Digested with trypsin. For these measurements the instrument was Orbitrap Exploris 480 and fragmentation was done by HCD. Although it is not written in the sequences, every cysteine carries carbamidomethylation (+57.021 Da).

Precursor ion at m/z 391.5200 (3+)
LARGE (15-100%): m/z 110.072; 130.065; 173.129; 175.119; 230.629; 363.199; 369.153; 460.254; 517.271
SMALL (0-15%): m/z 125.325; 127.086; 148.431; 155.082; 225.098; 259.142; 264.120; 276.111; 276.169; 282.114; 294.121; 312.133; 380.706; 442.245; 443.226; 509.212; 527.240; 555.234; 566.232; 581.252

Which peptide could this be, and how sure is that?
  SSHGWTGPSTR (confidence 99%)

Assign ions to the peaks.
immonium H 110.072; internal GP-CO 127.086; internal GP 155.082; y1 175.119; internal SH 225.098; y4++ 230.629; y5++ 259.142; y2 276.169; b3-H2O 294.121; b3 312.133; y3 363.199; b4 369.153; y4-H2O 442.245; y4-NH3 443.226; y4 460.254; y5 517.271; a5 527.240; b5 555.234

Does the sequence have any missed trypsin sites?
It has none.